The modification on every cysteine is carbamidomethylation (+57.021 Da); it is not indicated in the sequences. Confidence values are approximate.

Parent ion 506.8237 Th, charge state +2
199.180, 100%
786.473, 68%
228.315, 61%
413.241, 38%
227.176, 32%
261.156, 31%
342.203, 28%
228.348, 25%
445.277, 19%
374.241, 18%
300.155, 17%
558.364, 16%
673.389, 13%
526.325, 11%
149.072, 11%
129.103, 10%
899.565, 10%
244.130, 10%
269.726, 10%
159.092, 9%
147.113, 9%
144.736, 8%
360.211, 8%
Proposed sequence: IILDIAINK
How sure: confident, 99%
Modifications: none
Chemical formula: C47H85N11O13
Theoretical neutral mass: 1011.6328 Da
Explained intensity: 74%
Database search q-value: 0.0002
Organism: Kingella kingae
Neutral mass: 1011.633 Da
Order taken from the database: none
Identified fragments:
199.18: a2
786.47: y7
413.24: internal LDIA
227.18: b2
261.16: y2
342.20: internal ILD
445.28: y4
374.24: y3
300.16: internal DIA
558.36: y5
673.39: y6
129.10: y1-H2O
899.57: y8
244.13: y2-NH3
147.11: y1

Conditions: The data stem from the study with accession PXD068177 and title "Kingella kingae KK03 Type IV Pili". Species of origin: Kingella kingae PYKK081. The sample: strain: KK03; genotype: wild type; material: purified type IV pili; medium: chocolate agar. The protein sample was treated with trypsin for digestion. Instrument | Orbitrap Exploris 480.